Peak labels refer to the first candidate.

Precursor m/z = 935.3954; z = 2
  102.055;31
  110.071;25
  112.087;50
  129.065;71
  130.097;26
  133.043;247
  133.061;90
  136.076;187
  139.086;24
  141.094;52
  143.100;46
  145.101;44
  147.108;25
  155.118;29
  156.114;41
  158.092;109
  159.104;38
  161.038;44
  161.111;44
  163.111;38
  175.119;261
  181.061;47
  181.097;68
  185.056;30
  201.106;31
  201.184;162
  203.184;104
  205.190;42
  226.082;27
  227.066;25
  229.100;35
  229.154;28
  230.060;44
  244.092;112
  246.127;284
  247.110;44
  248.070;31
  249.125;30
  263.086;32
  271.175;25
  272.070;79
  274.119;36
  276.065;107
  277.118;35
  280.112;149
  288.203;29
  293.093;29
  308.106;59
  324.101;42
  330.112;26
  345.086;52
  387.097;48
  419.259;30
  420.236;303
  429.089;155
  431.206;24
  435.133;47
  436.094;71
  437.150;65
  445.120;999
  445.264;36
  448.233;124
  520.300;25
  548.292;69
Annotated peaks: immonium E (102.055); immonium R-NH3 (112.087); immonium C(cam) (133.043); immonium Y (136.076); y1-NH3 (158.092); y1 (175.119); y2-NH3 (271.175); y2 (288.203); b1 (420.236); y3-NH3 (431.206); int C(+57.02)DC(+57.02) (436.094); int C(+57.02)FE (437.150); y3 (448.233); a2 (520.300); b2 (548.292)
Putative peptide: (+304.21)-DQYC(+57.02)FEC(+57.02)DC(+57.02)IR, secure
Mods: an iTRAQ 8-plex tag on the N-terminus, carbamidomethylation on C4, carbamidomethylation on C7 and carbamidomethylation on C9
Chemical formula: C70[13C]7H116N21[15N]O26S3
Calculated mass: 1868.7798 Da
Error: -1.9 ppm
Explained intensity: 30%
Source protein: Histone-lysine N-methyltransferase SMYD3 (Smyd3, Q4V8B9)
Position in protein: 255-265
Order not shown by the fragments: Y3-D8

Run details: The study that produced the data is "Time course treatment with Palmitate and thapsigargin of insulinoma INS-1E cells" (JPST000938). Organism(s): Rattus rattus. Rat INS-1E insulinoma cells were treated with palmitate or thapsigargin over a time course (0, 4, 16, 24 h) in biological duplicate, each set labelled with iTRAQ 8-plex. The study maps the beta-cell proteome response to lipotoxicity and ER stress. Experimental condition: material: INS-1E insulinoma cells; strain: INS-1E. Digestion protease: trypsin. Measured on LTQ Orbitrap Velos (HCD).